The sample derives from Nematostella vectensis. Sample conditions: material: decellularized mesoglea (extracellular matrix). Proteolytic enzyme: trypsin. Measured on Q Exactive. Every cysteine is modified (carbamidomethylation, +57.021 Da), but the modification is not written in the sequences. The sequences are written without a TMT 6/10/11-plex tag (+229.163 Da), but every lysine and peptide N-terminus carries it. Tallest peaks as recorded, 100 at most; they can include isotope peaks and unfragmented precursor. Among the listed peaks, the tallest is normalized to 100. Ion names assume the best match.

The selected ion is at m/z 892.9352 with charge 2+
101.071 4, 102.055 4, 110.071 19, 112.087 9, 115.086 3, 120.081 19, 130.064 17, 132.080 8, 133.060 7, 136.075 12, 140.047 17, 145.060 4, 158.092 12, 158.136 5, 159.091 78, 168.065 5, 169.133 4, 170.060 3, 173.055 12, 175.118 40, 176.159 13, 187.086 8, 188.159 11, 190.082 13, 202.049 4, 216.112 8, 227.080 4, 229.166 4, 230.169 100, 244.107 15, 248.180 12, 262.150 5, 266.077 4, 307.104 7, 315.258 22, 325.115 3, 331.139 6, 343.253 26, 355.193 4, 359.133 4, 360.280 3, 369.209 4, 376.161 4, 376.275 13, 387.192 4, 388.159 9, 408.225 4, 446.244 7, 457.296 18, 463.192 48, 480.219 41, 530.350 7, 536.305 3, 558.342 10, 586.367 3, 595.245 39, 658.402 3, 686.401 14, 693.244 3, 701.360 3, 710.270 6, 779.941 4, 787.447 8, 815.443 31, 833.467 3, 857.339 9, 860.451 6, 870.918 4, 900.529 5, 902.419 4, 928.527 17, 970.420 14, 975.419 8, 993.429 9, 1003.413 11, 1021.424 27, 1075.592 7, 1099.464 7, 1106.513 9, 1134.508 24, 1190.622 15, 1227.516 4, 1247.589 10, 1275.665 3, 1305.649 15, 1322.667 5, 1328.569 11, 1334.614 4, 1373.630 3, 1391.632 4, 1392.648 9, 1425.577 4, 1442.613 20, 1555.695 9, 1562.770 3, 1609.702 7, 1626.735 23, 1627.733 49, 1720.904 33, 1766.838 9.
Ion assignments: y1 = 175.118 | y2 = 262.150 | y3 = 480.219 | y4 = 595.245 | y5 = 710.270 | y6 = 857.339 | y7 = 970.420 | y8 = 1099.464 | y9 = 1227.516 | y10 = 1328.569 | y11 = 1442.613 | b1 = 343.253 | b2 = 457.296 | b3 = 558.342 | b4 = 686.401 | b5 = 815.443 | b6 = 928.527 | b7 = 1075.592 | b8 = 1190.622 | b9 = 1305.649 | y1-NH3 = 158.092 | y3-NH3 = 463.192 | y5-NH3 = 693.244 | y11-NH3 = 1425.577 | a1 = 315.258 | a3 = 530.350 | a4 = 658.402 | a5 = 787.447 | a6 = 900.529 | imm(Q) = 101.071 | imm(E) = 102.055 | imm(R-NH3) = 112.087 | imm(F) = 120.081 | imm(W) = 159.091 | whole tag = 230.169
Putative IDs: {"LNTQELFDDW(+31.99)SR": "high"}
Modified residues: dioxidation on W10 | Calculated monoisotopic mass: 1783.8580 Da | Error: -1.2 ppm | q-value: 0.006 | Protein match: Dynein heavy chain, cytoplasmic (NEMVEDRAFT_v1g241316, A7RXA1) | Organism: Nematostella vectensis